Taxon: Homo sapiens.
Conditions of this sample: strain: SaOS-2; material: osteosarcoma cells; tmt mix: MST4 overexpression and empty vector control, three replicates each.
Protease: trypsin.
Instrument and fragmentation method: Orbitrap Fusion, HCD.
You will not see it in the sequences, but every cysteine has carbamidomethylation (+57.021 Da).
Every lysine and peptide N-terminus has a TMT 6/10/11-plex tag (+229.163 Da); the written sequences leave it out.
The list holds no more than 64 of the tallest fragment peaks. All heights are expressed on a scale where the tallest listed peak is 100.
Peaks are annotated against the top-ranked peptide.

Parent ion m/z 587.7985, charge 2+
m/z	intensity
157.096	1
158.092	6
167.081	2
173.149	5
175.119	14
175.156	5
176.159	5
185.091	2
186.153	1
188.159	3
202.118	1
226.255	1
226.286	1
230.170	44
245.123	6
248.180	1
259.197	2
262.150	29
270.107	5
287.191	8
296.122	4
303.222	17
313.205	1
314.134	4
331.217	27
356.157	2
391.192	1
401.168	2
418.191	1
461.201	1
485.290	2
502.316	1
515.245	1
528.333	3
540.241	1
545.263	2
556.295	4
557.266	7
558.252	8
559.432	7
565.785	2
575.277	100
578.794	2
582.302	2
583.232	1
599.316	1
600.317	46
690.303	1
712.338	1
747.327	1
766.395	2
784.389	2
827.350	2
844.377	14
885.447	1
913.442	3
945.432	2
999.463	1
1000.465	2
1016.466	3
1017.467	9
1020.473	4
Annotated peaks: 175.119 = y1 | 262.150 = y2 | 391.192 = y3 | 575.277 = y5 | 690.303 = y6 | 747.327 = y7 | 844.377 = y8 | 331.217 = b1 | 485.290 = b3 | 600.317 = b4 | 913.442 = b7 | 158.092 = y1-NH3 | 245.123 = y2-NH3 | 461.201 = y4-NH3 | 557.266 = y5-H2O | 558.252 = y5-NH3 | 827.350 = y8-NH3 | 582.302 = b4-H2O | 766.395 = b6-H2O | 303.222 = a1 | 885.447 = a7 | 578.794 = precursor-H2O^2 | 157.096 = int(PS-CO) | 167.081 = int(PS-H2O) | 185.091 = int(PS) | 270.107 = int(PGD) | 296.122 = int(PSE-H2O) | 314.134 = int(PSE) | 401.168 = int(PSES) | 583.232 = int(PGDPSE) | 230.170 = cleaved tag
Proposed peptide: TPGDPSESR 99%
Mass error: -0.4 ppm | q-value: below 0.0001 | Measured neutral mass: 1173.582 Da